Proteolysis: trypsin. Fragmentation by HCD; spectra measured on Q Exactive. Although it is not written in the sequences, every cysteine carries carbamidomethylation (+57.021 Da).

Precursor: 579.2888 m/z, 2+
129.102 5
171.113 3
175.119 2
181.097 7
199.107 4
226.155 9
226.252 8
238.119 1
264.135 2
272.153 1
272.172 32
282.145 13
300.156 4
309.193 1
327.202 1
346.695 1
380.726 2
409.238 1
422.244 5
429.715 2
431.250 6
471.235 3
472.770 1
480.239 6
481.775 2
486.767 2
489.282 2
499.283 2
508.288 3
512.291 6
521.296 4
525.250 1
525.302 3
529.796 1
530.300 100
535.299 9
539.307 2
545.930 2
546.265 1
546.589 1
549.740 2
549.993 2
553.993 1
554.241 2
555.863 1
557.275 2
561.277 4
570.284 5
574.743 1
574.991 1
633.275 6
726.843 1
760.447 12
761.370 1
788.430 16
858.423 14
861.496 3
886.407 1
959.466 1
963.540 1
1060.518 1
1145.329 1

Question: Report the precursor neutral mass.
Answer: 1156.563 Da, where the mass equals 2 times (m/z − 1.00728).

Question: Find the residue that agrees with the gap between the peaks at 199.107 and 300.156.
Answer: With a residue mass of 101.048, threonine (T) matches the gap of 101.049.

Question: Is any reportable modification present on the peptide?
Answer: Yes, it has phosphorylation on S8.

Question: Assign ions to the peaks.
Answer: y1 at 175.119, y2 at 272.172, y5 at 633.275, y6 at 761.370, y7 at 858.423, y7++ at 429.715, y8 at 959.466, y8++ at 480.239, y9 at 1060.518, b2 at 199.107, b3 at 300.156, b5 at 525.302, b8 at 886.407, y5-H3PO4 at 535.299, y7-H3PO4 at 760.447, y7-H3PO4++ at 380.726, y8-H3PO4 at 861.496, y8-H3PO4++ at 431.250, y8-H2O++ at 471.235, y9-H3PO4++ at 481.775, b2-H2O at 181.097, b3-H2O at 282.145, b8-H3PO4 at 788.430, a2 at 171.113, prec-H3PO4++ at 530.300, prec-H2O++ at 570.284, PK internal at 226.155, TPK-H2O internal at 309.193, TPK internal at 327.202

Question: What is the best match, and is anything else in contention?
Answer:
  PTTPKPPS[Phospho]PR	99%

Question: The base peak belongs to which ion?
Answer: Ion: prec-H3PO4++. m/z: 530.300. Corresponds to the whole peptide after loss of phosphoric acid.

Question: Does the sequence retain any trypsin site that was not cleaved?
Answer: No, none.

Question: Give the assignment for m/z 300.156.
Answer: The m/z 300.156 peak is b3, meaning the first 3 residues (PTT), charge 1+.

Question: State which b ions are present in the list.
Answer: b2, b3, b5 and b8.